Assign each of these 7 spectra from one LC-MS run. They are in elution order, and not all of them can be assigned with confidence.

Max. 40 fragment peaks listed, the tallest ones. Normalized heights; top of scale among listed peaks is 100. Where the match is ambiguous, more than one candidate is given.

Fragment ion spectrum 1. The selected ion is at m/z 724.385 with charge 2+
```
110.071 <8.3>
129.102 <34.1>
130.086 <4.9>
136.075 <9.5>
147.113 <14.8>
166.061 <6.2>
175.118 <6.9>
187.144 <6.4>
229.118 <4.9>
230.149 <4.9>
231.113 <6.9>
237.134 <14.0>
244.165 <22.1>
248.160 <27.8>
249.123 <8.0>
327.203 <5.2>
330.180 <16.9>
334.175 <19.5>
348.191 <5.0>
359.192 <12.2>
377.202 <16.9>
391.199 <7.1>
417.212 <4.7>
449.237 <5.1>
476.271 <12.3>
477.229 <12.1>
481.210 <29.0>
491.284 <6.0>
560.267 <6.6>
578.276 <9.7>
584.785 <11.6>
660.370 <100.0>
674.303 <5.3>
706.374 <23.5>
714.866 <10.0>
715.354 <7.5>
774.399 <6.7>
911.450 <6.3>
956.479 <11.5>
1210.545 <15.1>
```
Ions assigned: 147.113 y1, 491.284 y5, 956.479 b8, 129.102 y1-H2O, 130.086 y1-NH3, 714.866 p-H2O²⁺, 715.354 p-NH3²⁺
Best match: LRQDLQSDVGTSK isolated at M+1 (0.60)

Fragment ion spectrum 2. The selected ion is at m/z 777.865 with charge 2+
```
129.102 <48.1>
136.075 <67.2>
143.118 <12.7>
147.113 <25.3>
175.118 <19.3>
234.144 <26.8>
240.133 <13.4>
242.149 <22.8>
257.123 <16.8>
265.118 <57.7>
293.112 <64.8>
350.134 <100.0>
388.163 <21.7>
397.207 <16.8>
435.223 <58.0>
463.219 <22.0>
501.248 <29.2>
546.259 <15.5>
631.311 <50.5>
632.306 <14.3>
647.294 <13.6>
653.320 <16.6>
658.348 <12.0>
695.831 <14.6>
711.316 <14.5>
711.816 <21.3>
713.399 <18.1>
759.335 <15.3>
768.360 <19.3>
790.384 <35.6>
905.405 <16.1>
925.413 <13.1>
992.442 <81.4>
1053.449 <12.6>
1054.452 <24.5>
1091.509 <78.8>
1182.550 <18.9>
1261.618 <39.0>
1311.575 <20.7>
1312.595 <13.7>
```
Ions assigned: 147.113 y1, 234.144 y2, 397.207 y3, 653.320 y5, 790.384 y6, 905.405 y7, 992.442 y8, 1091.509 y9, 546.259 y9²⁺, 1261.618 y11, 631.311 y11²⁺, 695.831 y12²⁺, 293.112 b2, 350.134 b3, 463.219 b4, 129.102 y1-H2O, 265.118 a2, 435.223 a4, 768.360 p-H2O²⁺, 257.123 int. QQ, 136.075 Y immonium
Best match: YEGIVSDHQQYSK isolated at M+1 (0.99)
Formula: C68H100N18O24
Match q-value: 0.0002

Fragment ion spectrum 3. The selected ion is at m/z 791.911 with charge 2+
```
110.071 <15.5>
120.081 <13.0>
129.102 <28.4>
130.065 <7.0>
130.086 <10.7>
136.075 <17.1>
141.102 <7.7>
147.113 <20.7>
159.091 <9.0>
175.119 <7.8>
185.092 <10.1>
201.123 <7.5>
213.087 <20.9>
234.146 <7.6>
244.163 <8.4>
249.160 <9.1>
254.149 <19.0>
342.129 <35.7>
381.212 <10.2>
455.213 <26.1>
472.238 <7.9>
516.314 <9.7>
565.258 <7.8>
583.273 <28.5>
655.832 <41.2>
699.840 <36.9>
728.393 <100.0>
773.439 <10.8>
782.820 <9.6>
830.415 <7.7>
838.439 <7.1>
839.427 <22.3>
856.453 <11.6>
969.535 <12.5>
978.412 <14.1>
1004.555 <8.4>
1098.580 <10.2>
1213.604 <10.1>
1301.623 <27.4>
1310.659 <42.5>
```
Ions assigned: 147.113 y1, 516.314 y4, 728.393 y6, 856.453 y7, 969.535 y8, 1098.580 y9, 1213.604 y10, 1310.659 y11, 655.832 y11²⁺, 129.102 y1-H2O, 130.086 y1-NH3, 838.439 y7-H2O, 839.427 y7-NH3, 254.149 b3-H2O, 244.163 a3, 185.092 int. PD-CO, 201.123 int. SI, 213.087 int. PD, 342.129 int. PDE, 455.213 int. IPDE, 583.273 int. PDELQ
Best match: ASIPDELQPDQLQK isolated at M+1 (0.99)
Formula: C68H112N18O25
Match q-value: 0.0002

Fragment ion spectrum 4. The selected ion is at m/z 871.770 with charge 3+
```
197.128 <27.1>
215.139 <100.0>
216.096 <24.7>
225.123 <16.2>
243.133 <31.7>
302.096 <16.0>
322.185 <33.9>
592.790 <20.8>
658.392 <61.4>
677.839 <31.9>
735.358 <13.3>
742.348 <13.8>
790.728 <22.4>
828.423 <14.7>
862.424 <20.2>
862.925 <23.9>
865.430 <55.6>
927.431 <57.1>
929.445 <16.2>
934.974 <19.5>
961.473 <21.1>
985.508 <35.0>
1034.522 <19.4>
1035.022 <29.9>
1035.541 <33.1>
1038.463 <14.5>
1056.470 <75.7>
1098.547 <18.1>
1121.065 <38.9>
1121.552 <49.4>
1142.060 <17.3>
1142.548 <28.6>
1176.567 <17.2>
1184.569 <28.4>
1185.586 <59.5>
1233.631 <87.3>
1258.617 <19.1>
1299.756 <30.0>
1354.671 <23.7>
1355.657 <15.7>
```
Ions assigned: 322.185 y2, 742.348 y5, 927.431 y7, 1056.470 y8, 1184.569 y9, 592.790 y9²⁺, 1354.671 y11, 677.839 y11²⁺, 735.358 y12²⁺, 934.974 y16²⁺, 985.508 y17²⁺, 1035.022 y18²⁺, 1121.065 y20²⁺, 1185.586 y21²⁺, 243.133 b2, 929.445 b9, 1258.617 b12, 1038.463 y8-H2O, 862.424 y15-NH3²⁺, 1176.567 y21-H2O²⁺, 225.123 b2-H2O, 862.925 b17-H2O²⁺, 215.139 a2, 865.430 p-H2O³⁺, 302.096 int. EGD
Best match: EIEGDVTKGTIDGLKEGQQYEFR isolated at M+1 (0.99)
Formula: C113H178N30O41
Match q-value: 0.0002

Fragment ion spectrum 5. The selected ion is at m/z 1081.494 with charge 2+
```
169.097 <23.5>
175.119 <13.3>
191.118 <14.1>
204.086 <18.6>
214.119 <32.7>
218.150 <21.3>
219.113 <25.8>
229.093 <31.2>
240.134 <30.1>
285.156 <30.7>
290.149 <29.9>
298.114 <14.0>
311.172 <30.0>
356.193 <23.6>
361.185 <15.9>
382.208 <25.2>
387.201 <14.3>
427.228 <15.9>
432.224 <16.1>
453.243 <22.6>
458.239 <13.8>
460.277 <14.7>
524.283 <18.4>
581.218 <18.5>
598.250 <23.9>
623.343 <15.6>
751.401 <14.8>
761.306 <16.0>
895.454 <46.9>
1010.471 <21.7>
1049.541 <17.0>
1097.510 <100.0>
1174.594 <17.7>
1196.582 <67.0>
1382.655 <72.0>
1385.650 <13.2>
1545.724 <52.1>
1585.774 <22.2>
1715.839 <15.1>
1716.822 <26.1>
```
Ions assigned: 218.150 y2, 460.277 y4, 623.343 y5, 751.401 y7, 895.454 y9, 1010.471 y10, 1097.510 y11, 1196.582 y12, 1382.655 y13, 1545.724 y14, 1715.839 y16, 229.093 b2, 298.114 b3-H2O, 598.250 b6-NH3, 761.306 b7-NH3
Best match: NNSEGLYWVSDGSGAYEIAK isolated at M+2 (0.98)
Formula: C95H138N24O34
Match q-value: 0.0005
Source protein: Heat shock protein 75 kDa, mitochondrial (A0A7M7Q761)

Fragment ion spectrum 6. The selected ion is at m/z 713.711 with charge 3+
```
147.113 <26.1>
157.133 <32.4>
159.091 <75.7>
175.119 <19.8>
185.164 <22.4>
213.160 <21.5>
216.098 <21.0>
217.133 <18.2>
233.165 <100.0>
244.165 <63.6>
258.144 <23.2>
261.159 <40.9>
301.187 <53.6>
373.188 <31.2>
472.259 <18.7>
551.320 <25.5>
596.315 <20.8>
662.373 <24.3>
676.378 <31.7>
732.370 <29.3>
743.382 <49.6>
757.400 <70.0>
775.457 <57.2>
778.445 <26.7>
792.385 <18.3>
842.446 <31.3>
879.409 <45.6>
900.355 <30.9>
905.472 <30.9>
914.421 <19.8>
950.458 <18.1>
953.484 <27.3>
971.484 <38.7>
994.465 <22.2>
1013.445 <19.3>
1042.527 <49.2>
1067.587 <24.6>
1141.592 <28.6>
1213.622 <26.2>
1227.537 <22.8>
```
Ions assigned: 147.113 y1, 662.373 y6, 775.457 y7, 792.385 b6, 905.472 b7
Best match: YTIREEIMGNGVLSDLSIK isolated at M+1 (0.70); or YTIREEIMGN[+0.9840]GVLSDLSIK (0.20)
Deamidation and a 13C precursor both add about 1 Da.

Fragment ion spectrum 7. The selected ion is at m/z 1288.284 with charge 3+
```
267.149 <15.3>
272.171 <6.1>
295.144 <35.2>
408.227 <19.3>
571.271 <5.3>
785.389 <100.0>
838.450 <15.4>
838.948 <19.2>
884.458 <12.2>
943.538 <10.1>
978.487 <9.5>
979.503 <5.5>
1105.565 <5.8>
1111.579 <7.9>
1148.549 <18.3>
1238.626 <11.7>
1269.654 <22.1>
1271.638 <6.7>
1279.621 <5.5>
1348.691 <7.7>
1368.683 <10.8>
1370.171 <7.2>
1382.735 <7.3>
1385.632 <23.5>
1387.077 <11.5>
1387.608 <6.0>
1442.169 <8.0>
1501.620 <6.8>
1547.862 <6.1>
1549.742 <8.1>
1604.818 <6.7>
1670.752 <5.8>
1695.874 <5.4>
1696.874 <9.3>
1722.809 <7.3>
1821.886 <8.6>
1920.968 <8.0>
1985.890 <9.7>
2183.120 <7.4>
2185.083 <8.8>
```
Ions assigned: 785.389 y7, 884.458 y8, 1111.579 y10, 1269.654 y12, 1382.735 y13, 1696.874 y15, 1385.632 y24²⁺, 1442.169 y25²⁺, 1670.752 y29²⁺, 295.144 b2, 408.227 b3, 978.487 b8, 267.149 a2
Best match: FFIIDQDVLPATNYDHC[+57.0215]DQWISANLVPQNGRVD isolated at M+2 (0.90)
Formula: C172H254N46O54S
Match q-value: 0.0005
Source protein: Carboxylesterase type B domain-containing protein (100121165, A0A7M7G691)

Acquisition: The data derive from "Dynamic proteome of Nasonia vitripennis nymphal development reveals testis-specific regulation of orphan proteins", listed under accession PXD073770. Sample origin: Nasonia vitripennis. The protease here was trypsin. Instrument = Q Exactive HF.